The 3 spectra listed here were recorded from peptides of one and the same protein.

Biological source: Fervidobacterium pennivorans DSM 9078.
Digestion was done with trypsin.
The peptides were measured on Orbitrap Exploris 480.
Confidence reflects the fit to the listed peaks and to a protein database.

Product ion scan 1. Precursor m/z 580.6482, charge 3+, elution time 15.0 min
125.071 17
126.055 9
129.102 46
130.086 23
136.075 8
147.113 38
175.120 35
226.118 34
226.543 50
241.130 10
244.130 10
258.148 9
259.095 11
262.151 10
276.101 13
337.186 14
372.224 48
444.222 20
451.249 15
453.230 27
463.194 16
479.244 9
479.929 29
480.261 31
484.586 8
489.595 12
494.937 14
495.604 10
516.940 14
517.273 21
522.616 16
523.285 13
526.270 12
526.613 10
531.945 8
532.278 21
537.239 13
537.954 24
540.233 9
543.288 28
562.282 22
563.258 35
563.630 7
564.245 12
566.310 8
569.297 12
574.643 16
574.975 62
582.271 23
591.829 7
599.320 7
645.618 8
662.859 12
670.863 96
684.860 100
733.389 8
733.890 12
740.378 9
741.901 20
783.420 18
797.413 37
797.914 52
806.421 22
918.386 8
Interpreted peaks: 129.102 is y1-H2O | 130.086 is y1-NH3 | 147.113 is y1 | 226.118 is internal VSG-H2O | 241.130 is b2-NH3 | 244.130 is internal VSG | 258.148 is y2-NH3 | 372.224 is y3 | 444.222 is b4 | 479.244 is b10++ | 526.270 is b5-NH3 | 543.288 is b5 | 574.643 is p-H2O+++ | 574.975 is p-NH3+++ | 591.829 is b12++ | 599.320 is y11++ | 684.860 is b13++ | 733.389 is b14++ | 733.890 is b14++ 13C | 741.901 is y14++ | 797.413 is b15++ | 797.914 is b15++ 13C
Top hit: TRGEVSGGGRKPWPQK (very high)

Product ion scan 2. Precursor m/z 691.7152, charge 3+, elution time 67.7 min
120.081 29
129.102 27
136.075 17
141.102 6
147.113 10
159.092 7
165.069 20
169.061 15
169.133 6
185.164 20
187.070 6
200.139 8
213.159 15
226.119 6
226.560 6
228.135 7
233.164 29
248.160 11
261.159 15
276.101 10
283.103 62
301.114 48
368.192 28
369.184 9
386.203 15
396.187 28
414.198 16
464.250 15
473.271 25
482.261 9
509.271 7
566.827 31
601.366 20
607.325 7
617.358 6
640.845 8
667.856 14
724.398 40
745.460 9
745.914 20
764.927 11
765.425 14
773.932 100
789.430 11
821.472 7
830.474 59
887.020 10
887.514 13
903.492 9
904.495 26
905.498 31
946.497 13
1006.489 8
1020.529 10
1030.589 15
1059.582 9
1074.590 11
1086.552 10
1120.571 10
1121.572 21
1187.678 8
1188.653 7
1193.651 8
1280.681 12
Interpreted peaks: 120.081 is immonium F | 129.102 is y1-H2O | 147.113 is y1 | 169.061 is b2-H2O | 185.164 is internal IV-CO | 187.070 is b2 | 213.159 is internal IV | 226.119 is internal PQ | 228.135 is y4-H2O++ | 248.160 is y2 | 283.103 is b3-H2O | 301.114 is b3 | 386.203 is a4 | 396.187 is b4-H2O | 414.198 is b4 | 473.271 is y4 | 509.271 is b5-H2O | 566.827 is y9++ | 601.366 is y5 | 667.856 is y11++ | 724.398 is y12++ | 764.927 is y13-H2O++ | 765.425 is y13-NH3++ | 773.932 is y13++ | 821.472 is y14-H2O++ | 830.474 is y14++ | 887.020 is y15++ | 887.514 is y15++ 13C | 904.495 is b16-H2O++ | 1193.651 is b11-NH3
Top hit: EGNLIVLSDIRFDKPQTK (very high)
Probably mixed in: M[Oxidation]QGYSPLSYGEVKEIVTR, 3+, precursor 691.68. Ions: 276.101 is b2 | 617.358 is y5 | 745.460 is y6 | 1030.589 is y9 | 1280.681 is y11

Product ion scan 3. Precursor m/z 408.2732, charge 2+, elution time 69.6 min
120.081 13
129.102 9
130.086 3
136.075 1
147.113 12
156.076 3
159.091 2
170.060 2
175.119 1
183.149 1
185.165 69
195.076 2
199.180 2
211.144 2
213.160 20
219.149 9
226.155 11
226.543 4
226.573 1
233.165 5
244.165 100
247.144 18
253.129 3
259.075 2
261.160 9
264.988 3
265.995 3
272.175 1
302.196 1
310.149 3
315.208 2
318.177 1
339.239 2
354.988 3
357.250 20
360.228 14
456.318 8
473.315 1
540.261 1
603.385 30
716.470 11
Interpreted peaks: 120.081 is immonium F | 129.102 is y1-H2O | 130.086 is y1-NH3 | 147.113 is y1 | 183.149 is internal LP-CO | 185.165 is a2 | 211.144 is internal LP | 213.160 is b2 | 219.149 is internal FV-CO | 226.155 is y2-H2O | 233.165 is internal LF-CO | 244.165 is y2 | 247.144 is internal FV | 261.160 is internal LF | 302.196 is y5++ | 339.239 is y3-H2O | 357.250 is y3 | 360.228 is b3 | 456.318 is y4 | 473.315 is internal LFVL | 603.385 is y5 | 716.470 is y6
Top hit: VLFVLPK (very high)

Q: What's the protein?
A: Large ribosomal subunit protein uL4 (rplD, H9UD96).

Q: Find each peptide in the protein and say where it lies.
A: TRGEVSGGGRKPWPQK (53-68), EGNLIVLSDIRFDKPQTK (120-137), VLFVLPK (153-159).

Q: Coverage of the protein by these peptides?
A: 41 of its 223 residues (18%).